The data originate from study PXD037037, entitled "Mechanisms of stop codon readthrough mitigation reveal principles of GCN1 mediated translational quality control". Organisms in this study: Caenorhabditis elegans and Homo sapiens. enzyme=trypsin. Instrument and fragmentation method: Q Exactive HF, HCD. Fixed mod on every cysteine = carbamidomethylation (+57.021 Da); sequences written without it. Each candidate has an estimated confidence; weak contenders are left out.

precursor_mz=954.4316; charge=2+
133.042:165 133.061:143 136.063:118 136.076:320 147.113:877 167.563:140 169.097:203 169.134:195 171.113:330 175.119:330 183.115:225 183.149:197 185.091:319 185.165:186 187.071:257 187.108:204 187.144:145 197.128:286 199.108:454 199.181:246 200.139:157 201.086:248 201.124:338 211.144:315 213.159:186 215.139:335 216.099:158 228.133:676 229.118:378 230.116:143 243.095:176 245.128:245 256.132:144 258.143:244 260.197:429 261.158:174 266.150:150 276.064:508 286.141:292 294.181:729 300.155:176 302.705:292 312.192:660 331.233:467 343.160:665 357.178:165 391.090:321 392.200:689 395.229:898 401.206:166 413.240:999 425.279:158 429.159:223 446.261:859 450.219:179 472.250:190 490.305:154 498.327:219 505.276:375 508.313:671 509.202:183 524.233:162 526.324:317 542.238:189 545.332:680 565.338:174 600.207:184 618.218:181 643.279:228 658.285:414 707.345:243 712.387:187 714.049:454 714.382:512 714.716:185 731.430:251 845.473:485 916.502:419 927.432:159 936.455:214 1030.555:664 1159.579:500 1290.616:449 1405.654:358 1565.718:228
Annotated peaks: 147.113 [y_1 +K]; 260.197 [y_2 +L]; 331.233 [y_3 +A]; 446.261 [y_4 +D]; 545.332 [y_5 +V]; 731.430 [y_7 +SV]; 845.473 [y_8 +N]; 916.502 [y_9 +A]; 1030.555 [y_10 +N]; 1159.579 [y_11 +E]; 1290.616 [y_12 +M]; 1405.654 [y_13 +D]; 228.133 [b_3 +GGL]; 343.160 [b_4 +D]; 618.218 [b_6 +CD]; 600.207 [b_6-H2O]; 200.139 [a_3]; 286.141 [int GLD]; 300.155 [int DAL]; 391.090 [int DCD]; 401.206 [int SVVD]; 133.042 [immonium C(cam)]
Interpretation: GGLDCDMENANSVVDALK
How sure: very high, 99%
Modified residues: only the fixed ones
Formula: C76H126N22O31S2
Backbone bonds with an ion: 14 of 17
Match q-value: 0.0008
Observed mass: 1906.849 Da
Peptide ends: one end was not made by the enzyme